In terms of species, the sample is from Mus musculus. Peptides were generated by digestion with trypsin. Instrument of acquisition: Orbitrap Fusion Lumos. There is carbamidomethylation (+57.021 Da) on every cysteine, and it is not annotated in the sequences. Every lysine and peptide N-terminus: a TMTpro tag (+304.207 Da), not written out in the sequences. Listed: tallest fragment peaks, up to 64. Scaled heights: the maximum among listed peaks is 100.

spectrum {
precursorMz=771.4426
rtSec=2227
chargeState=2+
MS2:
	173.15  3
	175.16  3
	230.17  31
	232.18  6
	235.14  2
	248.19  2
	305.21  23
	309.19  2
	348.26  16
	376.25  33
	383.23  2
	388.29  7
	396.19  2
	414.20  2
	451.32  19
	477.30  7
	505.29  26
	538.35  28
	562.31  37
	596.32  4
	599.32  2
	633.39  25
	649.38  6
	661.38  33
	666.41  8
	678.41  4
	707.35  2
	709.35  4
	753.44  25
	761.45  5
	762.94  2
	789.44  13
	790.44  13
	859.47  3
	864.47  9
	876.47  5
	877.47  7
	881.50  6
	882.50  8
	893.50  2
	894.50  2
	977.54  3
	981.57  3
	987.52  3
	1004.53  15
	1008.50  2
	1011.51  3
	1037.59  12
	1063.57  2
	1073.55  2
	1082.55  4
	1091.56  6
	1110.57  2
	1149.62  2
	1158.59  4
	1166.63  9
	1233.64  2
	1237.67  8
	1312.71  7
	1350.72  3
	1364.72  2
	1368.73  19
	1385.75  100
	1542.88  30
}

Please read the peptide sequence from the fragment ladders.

The precursor ion at m/z 771.4426 carries charge 2+, so its neutral mass is 1540.871 Da.

y series | from C-terminus | start H2O + H+ (19.018):
y1 451.32: +432.30 = K(+304.21)
y2 538.35: +87.03 = S
y3 666.41: +128.06 = Q
y4 753.44: +87.03 = S
y5 881.50: +128.06 = Q
y 1037.59: +156.09 = a gap, perhaps R, or G + V
y 1166.63: +129.04 = E
Subtracting the last y ion from MH+: 375.25 = A with the terminal +304.21

Start at 1.007 (a proton) and follow the b series from the N-terminus:
b1 376.25: +375.24 = A with the terminal +304.21
b2 505.29: +129.04 = E
b3 562.31: +57.02 = G
b4 661.38: +99.07 = V
b5 789.44: +128.06 = Q
b6 876.47: +87.03 = S
b7 1004.53: +128.06 = Q
b8 1091.56: +87.03 = S
(MH+ - H2O) less the final b ion: 432.31 = K(+304.21)

Answer: the peptide is AEGVQSQSK, with calculated mass 1540.871 Da.

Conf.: 0.99
Fragment ions: y1 (451.32), y2 (538.35), y3 (666.41), y4 (753.44), y5 (881.50), y7 (1037.59), y8 (1166.63), b1 (376.25), b2 (505.29), b3 (562.31), b4 (661.38), b5 (789.44), b6 (876.47), b7 (1004.53), b8 (1091.56), y3-NH3 (649.38), y5-NH3 (864.47), b8-H2O (1073.55), a1 (348.26), a2 (477.30), a4 (633.39), a5 (761.45), a8 (1063.57), internal EGVQ (414.20), cleaved tag (305.21), b5 M+1 (790.44)